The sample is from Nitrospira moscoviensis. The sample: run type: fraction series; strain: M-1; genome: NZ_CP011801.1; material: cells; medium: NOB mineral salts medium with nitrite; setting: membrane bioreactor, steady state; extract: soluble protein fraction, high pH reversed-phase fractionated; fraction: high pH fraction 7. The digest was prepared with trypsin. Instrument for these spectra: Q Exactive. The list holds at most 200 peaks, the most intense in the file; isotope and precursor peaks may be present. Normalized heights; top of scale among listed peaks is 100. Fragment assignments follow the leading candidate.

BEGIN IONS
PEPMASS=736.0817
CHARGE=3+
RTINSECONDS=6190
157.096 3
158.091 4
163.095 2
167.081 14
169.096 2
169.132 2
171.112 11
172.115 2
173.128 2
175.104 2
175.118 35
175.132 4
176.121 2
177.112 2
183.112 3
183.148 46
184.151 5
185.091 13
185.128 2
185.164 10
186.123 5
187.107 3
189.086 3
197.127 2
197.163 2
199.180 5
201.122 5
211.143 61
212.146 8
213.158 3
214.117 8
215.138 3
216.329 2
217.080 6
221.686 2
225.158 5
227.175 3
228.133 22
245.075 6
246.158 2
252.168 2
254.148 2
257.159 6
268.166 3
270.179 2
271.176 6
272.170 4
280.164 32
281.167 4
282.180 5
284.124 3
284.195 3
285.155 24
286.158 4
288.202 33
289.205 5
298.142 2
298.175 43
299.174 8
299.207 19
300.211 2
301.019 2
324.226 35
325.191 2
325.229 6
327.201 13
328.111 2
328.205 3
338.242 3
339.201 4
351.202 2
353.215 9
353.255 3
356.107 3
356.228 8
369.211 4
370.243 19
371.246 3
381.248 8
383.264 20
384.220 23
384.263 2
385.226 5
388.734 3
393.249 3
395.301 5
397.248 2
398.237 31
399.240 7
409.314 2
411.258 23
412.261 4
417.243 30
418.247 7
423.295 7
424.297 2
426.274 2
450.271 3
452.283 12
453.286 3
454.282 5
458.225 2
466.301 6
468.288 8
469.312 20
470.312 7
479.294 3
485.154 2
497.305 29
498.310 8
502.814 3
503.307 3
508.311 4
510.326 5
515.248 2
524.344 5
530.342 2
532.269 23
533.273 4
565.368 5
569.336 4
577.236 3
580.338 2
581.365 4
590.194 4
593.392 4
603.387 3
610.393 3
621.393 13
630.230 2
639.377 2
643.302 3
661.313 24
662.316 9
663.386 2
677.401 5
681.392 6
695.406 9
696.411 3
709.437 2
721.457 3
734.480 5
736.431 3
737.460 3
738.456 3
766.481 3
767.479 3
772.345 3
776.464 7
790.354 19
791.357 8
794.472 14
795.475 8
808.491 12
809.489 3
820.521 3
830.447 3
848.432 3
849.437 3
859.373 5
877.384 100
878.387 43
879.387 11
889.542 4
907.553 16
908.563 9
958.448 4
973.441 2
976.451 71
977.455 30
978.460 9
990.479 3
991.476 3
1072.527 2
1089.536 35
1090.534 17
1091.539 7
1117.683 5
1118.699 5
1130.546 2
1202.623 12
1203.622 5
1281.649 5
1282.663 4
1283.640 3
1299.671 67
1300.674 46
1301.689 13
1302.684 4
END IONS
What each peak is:
175.118 → y1 +R
288.202 → y2 +I
417.243 → y3 +E
532.269 → y4 +D
661.313 → y5 +E
790.354 → y6 +E
877.384 → y7 +S
976.451 → y8 +V
1089.536 → y9 +L
1202.623 → y10 +L
1299.671 → y11 +P
171.112 → b2 +LG
228.133 → b3 +G
327.201 → b4 +V
398.237 → b5 +A
497.305 → b6 +V
681.392 → b8 +PS
794.472 → b9 +L
907.553 → b10 +I
1117.683 → b12 +PL
158.091 → y1-NH3
271.176 → y2-NH3
515.248 → y4-NH3
643.302 → y5-H2O
772.345 → y6-H2O
859.373 → y7-H2O
958.448 → y8-H2O
1281.649 → y11-H2O
479.294 → b6-H2O
776.464 → b9-H2O
889.542 → b10-H2O
299.207 → a4
370.243 → a5
469.312 → a6
766.481 → a9
157.096 → internal GV
167.081 → internal PS-H2O
169.096 → internal VS-H2O
169.132 → internal VP-CO
173.128 → internal SL-CO
183.112 → internal SL-H2O
183.148 → internal IP-CO
185.091 → internal PS
185.164 → internal LV-CO
187.107 → internal VS
189.086 → internal SE-CO
197.127 → internal VP
199.180 → internal LI-CO
201.122 → internal SL
211.143 → internal IP
213.158 → internal LV
214.117 → internal GGV
217.080 → internal SE
227.175 → internal LI
245.075 → internal ED
268.166 → internal AVP
270.179 → internal VAV
280.164 → internal PSL-H2O
285.155 → internal GGVA
298.175 → internal PSL
324.226 → internal LIP
411.258 → internal PSLI
423.295 → internal PLLV
508.311 → internal PSLIP
510.326 → internal PLLVS
621.393 → internal PSLIPL
172.115 → b2 M+1
176.121 → y1 M+1
184.151 → internal IP-CO M+1
212.146 → internal IP M+1
281.167 → internal PSL-H2O M+1
286.158 → internal GGVA M+1
289.205 → y2 M+1
300.211 → a4 M+1
325.229 → internal LIP M+1
328.205 → b4 M+1
371.246 → a5 M+1
399.240 → b5 M+1
412.261 → internal PSLI M+1
418.247 → y3 M+1
424.297 → internal PLLV M+1
470.312 → a6 M+1
498.310 → b6 M+1
533.273 → y4 M+1
662.316 → y5 M+1
767.479 → a9 M+1
791.357 → y6 M+1
795.475 → b9 M+1
878.387 → y7 M+1
879.387 → y7 M+2
908.563 → b10 M+1
977.455 → y8 M+1
978.460 → y8 M+2
1090.534 → y9 M+1
1091.539 → y9 M+2
1203.622 → y10 M+1
1282.663 → y11-H2O M+1
1300.674 → y11 M+1
Call: LGGVAVPSLIPLLVSEEDEIR
How sure: 99%
PTMs: none
Monoisotopic mass: 2205.2256 Da
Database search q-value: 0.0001
Organism: Nitrospira moscoviensis
Observed mass: 2205.223 Da
Order not shown by the fragments: L1-G2, P7-S8